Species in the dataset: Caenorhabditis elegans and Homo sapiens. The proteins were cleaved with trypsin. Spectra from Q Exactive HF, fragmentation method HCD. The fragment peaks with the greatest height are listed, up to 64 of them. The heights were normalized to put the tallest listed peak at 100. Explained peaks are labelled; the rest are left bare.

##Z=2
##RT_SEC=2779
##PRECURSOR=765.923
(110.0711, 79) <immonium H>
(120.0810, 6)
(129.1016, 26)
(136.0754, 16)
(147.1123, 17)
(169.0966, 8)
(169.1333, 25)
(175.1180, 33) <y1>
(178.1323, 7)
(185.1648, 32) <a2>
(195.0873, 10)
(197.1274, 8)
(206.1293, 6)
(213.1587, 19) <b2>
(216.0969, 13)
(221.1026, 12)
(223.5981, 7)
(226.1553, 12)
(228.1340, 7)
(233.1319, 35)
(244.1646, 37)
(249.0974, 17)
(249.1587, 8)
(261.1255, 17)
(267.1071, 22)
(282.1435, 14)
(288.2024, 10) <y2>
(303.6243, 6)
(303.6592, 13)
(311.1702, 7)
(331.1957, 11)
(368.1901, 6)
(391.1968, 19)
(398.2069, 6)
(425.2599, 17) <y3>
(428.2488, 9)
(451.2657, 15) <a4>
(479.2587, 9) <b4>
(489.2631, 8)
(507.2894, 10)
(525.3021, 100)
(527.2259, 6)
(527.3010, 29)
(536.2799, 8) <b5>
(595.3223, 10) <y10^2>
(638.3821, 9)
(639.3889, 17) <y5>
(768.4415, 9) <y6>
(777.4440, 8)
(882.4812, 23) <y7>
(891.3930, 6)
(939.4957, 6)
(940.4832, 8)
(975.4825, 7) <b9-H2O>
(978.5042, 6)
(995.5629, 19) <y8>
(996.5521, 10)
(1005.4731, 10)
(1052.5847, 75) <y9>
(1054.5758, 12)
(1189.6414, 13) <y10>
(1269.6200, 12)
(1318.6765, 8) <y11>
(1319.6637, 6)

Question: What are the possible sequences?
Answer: LVEHGLNETIHIR
Estimated confidence: 99%